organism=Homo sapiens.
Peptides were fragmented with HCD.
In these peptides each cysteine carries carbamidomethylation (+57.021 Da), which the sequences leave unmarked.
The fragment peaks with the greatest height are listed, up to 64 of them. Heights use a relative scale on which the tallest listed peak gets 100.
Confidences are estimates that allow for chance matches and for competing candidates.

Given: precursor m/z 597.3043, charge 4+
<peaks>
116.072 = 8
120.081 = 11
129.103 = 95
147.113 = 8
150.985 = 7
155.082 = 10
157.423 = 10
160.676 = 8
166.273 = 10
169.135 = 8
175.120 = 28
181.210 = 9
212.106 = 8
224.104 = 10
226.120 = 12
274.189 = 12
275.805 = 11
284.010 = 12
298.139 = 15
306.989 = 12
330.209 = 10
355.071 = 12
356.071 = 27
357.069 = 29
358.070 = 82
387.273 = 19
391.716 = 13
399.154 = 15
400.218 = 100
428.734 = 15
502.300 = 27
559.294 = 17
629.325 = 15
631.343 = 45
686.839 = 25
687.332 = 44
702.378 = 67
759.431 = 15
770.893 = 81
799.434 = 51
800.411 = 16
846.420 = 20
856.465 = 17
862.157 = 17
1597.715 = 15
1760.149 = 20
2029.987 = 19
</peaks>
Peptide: KEGMLMGVKPGEDASGPAEDLVR [99%]
Modifications: none | Mass error: +8.9 ppm | Backbone bonds with an ion: 12 of 22 | Protein: Rab11 family-interacting protein 1 (RAB11FIP1, Q6WKZ4) | Residues: 463-485 | Taxon: Homo sapiens | Precursor neutral mass: 2385.188 Da | Stretches of unproven order: K1-L5, M6-V8, K9-E12, A14-S15
Labelled peaks:
155.082,internal-PG
175.120,y1
226.120,internal-GPA
274.189,y2
298.139,b3-NH3
387.273,y3
399.154,internal-PGED
400.218,y7^2+
428.734,y8^2+
502.300,y4
559.294,b5
629.325,b12^2+
631.343,y5
686.839,b13^2+
702.378,y6
770.893,y15^2+
799.434,y7
846.420,b8
856.465,y8